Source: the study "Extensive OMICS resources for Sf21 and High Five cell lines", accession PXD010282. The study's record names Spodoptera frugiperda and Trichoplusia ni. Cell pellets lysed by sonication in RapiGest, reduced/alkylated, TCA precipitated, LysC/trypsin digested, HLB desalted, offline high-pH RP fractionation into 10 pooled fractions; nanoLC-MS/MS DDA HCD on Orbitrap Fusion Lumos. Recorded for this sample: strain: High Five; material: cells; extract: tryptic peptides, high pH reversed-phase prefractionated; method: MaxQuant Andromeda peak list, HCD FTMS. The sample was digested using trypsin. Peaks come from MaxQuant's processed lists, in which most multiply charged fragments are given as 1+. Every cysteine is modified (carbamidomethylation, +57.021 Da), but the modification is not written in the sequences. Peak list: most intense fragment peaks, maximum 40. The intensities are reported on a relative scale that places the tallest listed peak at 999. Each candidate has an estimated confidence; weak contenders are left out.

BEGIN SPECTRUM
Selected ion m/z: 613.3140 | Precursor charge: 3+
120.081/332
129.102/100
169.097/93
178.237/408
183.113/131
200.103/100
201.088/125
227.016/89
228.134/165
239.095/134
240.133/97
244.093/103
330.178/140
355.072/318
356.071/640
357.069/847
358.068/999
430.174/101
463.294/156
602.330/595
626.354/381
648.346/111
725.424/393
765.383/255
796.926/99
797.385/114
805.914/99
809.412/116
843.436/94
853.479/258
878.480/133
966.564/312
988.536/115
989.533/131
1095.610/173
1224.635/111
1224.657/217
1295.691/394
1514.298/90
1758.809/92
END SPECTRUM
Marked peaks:
y4	463.294
y5	626.354
y6	725.424
y7	853.479
y8	966.564
y9	1095.610
y10	1224.657
y11	1295.691
y11(2+)	648.346
y13(2+)	805.914
b2	228.134
y1-H2O	129.102
y13-NH3(2+)	797.385
int. NEW	430.174
Match: LNEWAEELQVYSTKK (99%)
Modified residues: none | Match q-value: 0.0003 | From protein: Ras-related protein Rab-18A (LOC113496589, A0A7E5VTR7) | Location: 100-114 | Taxon: Trichoplusia ni | Observed mass: 1836.920 Da | Residues the ladder does not order: L1-N2, E3-W4, S12-K15